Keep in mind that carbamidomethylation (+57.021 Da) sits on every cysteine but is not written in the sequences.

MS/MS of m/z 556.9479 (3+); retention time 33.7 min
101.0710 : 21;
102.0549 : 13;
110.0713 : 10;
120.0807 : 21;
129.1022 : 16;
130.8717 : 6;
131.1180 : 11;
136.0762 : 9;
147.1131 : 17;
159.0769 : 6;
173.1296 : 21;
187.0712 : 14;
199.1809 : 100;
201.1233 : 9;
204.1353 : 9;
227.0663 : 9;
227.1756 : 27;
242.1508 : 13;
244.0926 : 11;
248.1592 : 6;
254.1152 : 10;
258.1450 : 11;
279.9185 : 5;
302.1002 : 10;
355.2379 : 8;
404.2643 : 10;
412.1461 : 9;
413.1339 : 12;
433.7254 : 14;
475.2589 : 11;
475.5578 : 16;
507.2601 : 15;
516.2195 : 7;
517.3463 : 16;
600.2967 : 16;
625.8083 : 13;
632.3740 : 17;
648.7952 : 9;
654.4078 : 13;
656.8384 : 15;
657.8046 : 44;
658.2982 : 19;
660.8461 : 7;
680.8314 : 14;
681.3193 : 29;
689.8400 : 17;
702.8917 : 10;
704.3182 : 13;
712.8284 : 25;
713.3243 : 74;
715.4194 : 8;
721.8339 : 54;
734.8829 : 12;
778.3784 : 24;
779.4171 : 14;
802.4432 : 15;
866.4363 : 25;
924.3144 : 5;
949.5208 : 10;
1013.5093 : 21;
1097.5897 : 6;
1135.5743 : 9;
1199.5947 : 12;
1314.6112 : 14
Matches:
1. LLQDGEFSM[Oxidation]DLRTK, probability 99%
Modified residues: oxidation on M9 | Molecular formula: C71H117N19O25S | Monoisotopic mass: 1667.8189 Da | Precursor error: +1.8 ppm | Matched intensity: 69% | From protein: Profilin-1 (PFN1, P07737) | Position in protein: 78-91
Identified fragments: 147.11: y1, 248.16: y2, 404.26: y3, 517.35: y4, 632.37: y5, 779.42: y6, 866.44: y7, 433.73: y7(2+), 1013.51: y8, 507.26: y8(2+), 600.30: y10(2+), 1314.61: y11, 657.80: y11(2+), 721.83: y12(2+), 778.38: y13(2+), 227.18: b2, 355.24: b3, 129.10: y1-H2O, 802.44: y7-CH4SO, 475.26: y8-CH4SO(2+), 1135.57: y10-CH4SO, 625.81: y11-CH4SO(2+), 648.80: y11-H2O(2+), 689.84: y12-CH4SO(2+), 712.83: y12-H2O(2+), 713.32: y12-NH3(2+), 199.18: a2, 159.08: int GE-CO, 187.07: int GE, 242.15: int LQ, 244.09: int QD, 302.10: int DGE, 101.07: immonium Q, 102.05: immonium E, 120.08: immonium F

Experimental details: Organism of origin: Homo sapiens. The data were collected using HCD fragmentation.